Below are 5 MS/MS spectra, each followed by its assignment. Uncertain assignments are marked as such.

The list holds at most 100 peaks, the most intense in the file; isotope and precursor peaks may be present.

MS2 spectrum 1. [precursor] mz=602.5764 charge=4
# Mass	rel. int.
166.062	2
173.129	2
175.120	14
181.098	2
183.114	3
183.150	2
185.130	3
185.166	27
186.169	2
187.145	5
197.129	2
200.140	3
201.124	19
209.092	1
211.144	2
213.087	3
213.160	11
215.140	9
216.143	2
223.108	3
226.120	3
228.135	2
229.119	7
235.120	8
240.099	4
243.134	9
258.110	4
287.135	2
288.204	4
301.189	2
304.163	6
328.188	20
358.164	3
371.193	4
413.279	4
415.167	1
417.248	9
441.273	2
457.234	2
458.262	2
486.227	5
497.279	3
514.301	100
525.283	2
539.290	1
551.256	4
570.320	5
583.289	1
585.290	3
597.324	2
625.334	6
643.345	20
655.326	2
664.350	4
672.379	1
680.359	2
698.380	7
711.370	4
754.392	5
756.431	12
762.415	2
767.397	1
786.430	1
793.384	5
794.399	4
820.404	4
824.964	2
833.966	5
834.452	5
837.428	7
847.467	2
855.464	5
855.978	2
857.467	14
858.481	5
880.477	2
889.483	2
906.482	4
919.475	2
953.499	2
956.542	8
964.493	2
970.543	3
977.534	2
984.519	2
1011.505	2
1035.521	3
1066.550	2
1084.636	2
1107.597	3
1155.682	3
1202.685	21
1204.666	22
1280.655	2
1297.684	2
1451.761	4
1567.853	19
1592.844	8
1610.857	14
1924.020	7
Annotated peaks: 175.120 -> y1; 304.163 -> y2; 417.248 -> y3; 514.301 -> y4; 643.345 -> y5; 756.431 -> y6; 956.542 -> y8; 762.415 -> y13^2+; 1610.857 -> y14; 855.464 -> y15^2+; 213.160 -> b2; 328.188 -> b3; 441.273 -> b4; 570.320 -> b5; 698.380 -> b6; 1280.655 -> b12; 1451.761 -> b13; 664.350 -> b18^3+; 287.135 -> y2-NH3; 497.279 -> y4-NH3; 625.334 -> y5-H2O; 1592.844 -> y14-H2O; 680.359 -> b6-H2O; 953.499 -> b9-H2O; 767.397 -> b14-NH3^2+; 185.166 -> a2; 413.279 -> a4; 173.129 -> int(VT-CO); 183.114 -> int(VT-H2O); 183.150 -> int(PL-CO); 187.145 -> int(TL-CO); 197.129 -> int(TL-H2O); 200.140 -> int(QV-CO); 201.124 -> int(VT); 211.144 -> int(PL); 215.140 -> int(TL); 228.135 -> int(QV); 229.119 -> int(DI); 240.099 -> int(EQ-H2O); 243.134 -> int(IE); 258.110 -> int(EQ); 358.164 -> int(DIE); 371.193 -> int(IEQ); 457.234 -> int(VDIE); 186.169 -> a2 M+1; 216.143 -> int(TL) M+1
Top candidate: LVDIEQVSSTHAK[Carbamyl]VTLEPLER
How sure: 75%
Not ruled out: nothing close
Observed mass: 2406.276 Da

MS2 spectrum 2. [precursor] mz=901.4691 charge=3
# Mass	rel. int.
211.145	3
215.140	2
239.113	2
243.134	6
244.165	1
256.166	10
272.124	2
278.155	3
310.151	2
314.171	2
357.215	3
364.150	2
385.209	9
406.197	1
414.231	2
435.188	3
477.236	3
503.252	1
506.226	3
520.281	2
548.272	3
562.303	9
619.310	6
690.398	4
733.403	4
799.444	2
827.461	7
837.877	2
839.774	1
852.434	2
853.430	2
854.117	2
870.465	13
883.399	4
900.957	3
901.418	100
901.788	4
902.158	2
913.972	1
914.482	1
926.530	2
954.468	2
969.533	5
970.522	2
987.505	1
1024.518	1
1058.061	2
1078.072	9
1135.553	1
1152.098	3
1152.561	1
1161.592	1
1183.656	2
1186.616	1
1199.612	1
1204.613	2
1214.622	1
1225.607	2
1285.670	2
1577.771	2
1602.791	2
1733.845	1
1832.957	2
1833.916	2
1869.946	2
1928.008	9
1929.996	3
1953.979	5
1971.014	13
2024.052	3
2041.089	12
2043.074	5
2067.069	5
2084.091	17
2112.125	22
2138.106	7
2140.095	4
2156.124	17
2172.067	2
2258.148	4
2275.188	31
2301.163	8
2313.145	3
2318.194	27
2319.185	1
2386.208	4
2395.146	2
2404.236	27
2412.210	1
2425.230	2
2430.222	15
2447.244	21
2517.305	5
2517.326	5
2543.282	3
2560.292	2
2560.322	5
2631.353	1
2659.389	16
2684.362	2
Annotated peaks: 278.155 -> y2; 562.303 -> y5; 733.403 -> y6; 870.465 -> y7; 969.533 -> y8; 1183.656 -> y10; 1869.946 -> y16; 1971.014 -> y17; 2084.091 -> y18; 1078.072 -> y19^2+; 2318.194 -> y20; 2447.244 -> y21; 2560.322 -> y22; 854.117 -> y22^3+; 2631.353 -> y23; 256.166 -> b3; 385.209 -> b4; 548.272 -> b5; 619.310 -> b6; 1832.957 -> b17; 2425.230 -> b22; 853.430 -> y7-NH3; 1953.979 -> y17-NH3; 2067.069 -> y18-NH3; 2138.106 -> y19-NH3; 2301.163 -> y20-NH3; 2430.222 -> y21-NH3; 2543.282 -> y22-NH3; 1602.791 -> b15-H2O; 1204.613 -> b22-NH3^2+; 357.215 -> a4; 520.281 -> a5; 215.140 -> int(IT); 243.134 -> int(IE); 314.171 -> int(AIE); 364.150 -> int(EYA); 406.197 -> int(IEY); 477.236 -> int(AIEY); 2319.185 -> y20 M+1
Top candidate: AAIEYAITNDRDSVTLVHK[Carbamyl]GNIMK
How sure: 80%
Not ruled out: nothing close
Observed mass: 2701.385 Da

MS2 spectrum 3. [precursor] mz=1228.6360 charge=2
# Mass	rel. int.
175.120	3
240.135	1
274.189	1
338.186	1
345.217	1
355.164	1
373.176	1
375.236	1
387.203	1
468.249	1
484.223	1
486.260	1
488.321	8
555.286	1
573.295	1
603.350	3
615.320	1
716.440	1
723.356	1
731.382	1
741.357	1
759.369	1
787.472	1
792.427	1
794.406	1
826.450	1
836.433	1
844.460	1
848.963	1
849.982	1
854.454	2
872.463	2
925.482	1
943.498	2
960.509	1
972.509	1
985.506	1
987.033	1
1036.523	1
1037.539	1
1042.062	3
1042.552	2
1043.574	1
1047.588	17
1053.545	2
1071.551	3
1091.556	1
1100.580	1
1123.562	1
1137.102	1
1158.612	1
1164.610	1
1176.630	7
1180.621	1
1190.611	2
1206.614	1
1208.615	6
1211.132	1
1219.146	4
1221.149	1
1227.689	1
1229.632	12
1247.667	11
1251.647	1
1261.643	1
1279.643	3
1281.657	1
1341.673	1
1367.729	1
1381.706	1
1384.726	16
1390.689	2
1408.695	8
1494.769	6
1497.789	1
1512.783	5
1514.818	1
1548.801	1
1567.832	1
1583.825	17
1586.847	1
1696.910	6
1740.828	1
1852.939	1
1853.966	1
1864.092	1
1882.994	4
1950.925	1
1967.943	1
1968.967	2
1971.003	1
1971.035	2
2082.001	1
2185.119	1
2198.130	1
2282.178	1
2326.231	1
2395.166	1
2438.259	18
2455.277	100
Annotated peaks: 175.120 -> y1; 274.189 -> y2; 375.236 -> y3; 488.321 -> y4; 603.350 -> y5; 716.440 -> y6; 787.472 -> y7; 1047.588 -> y9; 1176.630 -> y10; 1247.667 -> y11; 1384.726 -> y12; 1512.783 -> y13; 1583.825 -> y14; 792.427 -> y14^2+; 1696.910 -> y15; 848.963 -> y15^2+; 1882.994 -> y16; 985.506 -> y17^2+; 1042.062 -> y18^2+; 2198.130 -> y19; 2326.231 -> y20; 373.176 -> b3; 486.260 -> b4; 573.295 -> b5; 759.369 -> b6; 872.463 -> b7; 943.498 -> b8; 1071.551 -> b9; 1208.615 -> b10; 1279.643 -> b11; 1408.695 -> b12; 1852.939 -> b16; 1967.943 -> b17; 1091.556 -> b19^2+; 1158.612 -> y10-H2O; 1494.769 -> y13-H2O; 240.135 -> b2-H2O; 355.164 -> b3-H2O; 468.249 -> b4-H2O; 555.286 -> b5-H2O; 741.357 -> b6-H2O; 854.454 -> b7-H2O; 925.482 -> b8-H2O; 1053.545 -> b9-H2O; 1190.611 -> b10-H2O; 1261.643 -> b11-H2O; 1390.689 -> b12-H2O; 1950.925 -> b17-NH3; 844.460 -> a7; 1180.621 -> a10; 1251.647 -> a11; 1219.146 -> parent-H2O^2+; 2455.277 -> parent; 387.203 -> int(LSW)
Top candidate: EKDLSWIAQHAEPYAIDITVR picked at isotope +1
How sure: 99%
Not ruled out: nothing close
Matched intensity: 82%
Bonds covered: 19 of 20
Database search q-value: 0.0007
From protein: Aminomethyltransferase (gcvT, A0A7H8UD91)
Observed mass: 2455.257 Da (M+1 peak)

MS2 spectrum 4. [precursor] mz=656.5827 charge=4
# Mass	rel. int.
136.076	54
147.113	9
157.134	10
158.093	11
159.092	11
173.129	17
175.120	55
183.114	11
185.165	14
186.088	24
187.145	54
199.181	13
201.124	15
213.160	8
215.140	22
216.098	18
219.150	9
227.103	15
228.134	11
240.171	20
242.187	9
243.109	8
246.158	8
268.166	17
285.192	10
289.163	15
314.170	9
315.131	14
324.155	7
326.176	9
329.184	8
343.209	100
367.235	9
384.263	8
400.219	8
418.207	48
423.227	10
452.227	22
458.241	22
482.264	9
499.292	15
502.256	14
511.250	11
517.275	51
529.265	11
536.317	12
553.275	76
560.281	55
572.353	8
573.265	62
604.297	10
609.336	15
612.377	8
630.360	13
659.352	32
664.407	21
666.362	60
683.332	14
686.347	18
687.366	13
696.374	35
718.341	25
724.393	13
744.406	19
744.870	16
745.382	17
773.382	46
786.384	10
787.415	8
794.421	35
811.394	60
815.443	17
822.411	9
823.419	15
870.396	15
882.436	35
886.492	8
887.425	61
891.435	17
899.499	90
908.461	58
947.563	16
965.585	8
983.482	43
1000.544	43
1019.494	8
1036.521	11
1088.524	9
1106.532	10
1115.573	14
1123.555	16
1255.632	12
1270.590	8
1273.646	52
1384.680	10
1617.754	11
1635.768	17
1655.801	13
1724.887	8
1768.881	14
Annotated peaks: 175.120 -> y1; 899.499 -> y7; 1000.544 -> y8; 1115.573 -> y9; 1273.646 -> y11; 744.870 -> y13^2+; 1635.768 -> y14; 215.140 -> b2; 329.184 -> b3; 400.219 -> b4; 529.265 -> b5; 158.093 -> y1-NH3; 1255.632 -> y11-H2O; 1384.680 -> y12-NH3; 1617.754 -> y14-H2O; 511.250 -> b5-H2O; 724.393 -> b7-NH3; 187.145 -> a2; 314.170 -> int(AEI); 315.131 -> int(NAE); 499.292 -> int(EQLK)
Top candidate: TLNAEIVFVM[Oxidation]SQGTDTPEQLKER picked at isotope +1
How sure: 99%
Not ruled out: nothing close
Matched intensity: 23%
Bonds covered: 11 of 22
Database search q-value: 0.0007
Observed mass: 2622.302 Da (M+1 peak)

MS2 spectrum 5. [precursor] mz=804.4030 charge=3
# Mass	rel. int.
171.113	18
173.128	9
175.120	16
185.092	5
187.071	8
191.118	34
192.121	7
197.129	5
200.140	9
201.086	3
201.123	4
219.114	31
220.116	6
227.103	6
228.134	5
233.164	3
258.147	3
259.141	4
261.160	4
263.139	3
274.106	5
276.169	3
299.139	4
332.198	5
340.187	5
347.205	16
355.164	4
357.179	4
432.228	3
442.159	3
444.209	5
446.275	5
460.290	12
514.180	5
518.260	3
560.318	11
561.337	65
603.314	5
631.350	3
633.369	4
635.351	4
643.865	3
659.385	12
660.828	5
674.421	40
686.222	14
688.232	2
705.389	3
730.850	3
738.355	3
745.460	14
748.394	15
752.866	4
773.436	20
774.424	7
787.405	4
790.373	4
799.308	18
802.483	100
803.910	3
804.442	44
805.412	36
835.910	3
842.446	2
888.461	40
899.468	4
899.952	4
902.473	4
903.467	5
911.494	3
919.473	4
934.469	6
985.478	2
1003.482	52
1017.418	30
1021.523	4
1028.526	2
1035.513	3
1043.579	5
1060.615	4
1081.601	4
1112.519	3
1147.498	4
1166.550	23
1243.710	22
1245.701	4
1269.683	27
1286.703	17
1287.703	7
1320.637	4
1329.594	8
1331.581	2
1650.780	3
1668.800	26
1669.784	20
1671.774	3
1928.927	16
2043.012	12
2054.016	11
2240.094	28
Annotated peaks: 175.120 -> y1; 446.275 -> y4; 560.318 -> y5; 659.385 -> y6; 773.436 -> y7; 888.461 -> y8; 1003.482 -> y9; 1166.550 -> y10; 1329.594 -> y11; 1668.800 -> y14; 934.469 -> y16^2+; 2054.016 -> y18; 2240.094 -> y20; 171.113 -> b2; 228.134 -> b3; 357.179 -> b4; 444.209 -> b5; 1081.601 -> b11; 985.478 -> y9-H2O; 1650.780 -> y14-H2O; 752.866 -> b14-H2O^2+; 200.140 -> a3; 258.147 -> int(SVA); 274.106 -> int(GES); 340.187 -> int(PLE)
Top candidate: AVGESVAKPLEYYDN[Deamidated]NVNGTLR picked at isotope +1
How sure: 60%
Not ruled out: AVGESVAKPLEYYDNN[Deamidated]VNGTLR picked at isotope +1, probability 30%
Observed mass: 2410.187 Da (M+1 peak)

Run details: The sample was taken from Enterobacter cloacae. Proteins were proteolysed with trypsin. Measured on Q Exactive Plus. Note that fragments of known charge are reported as if singly charged.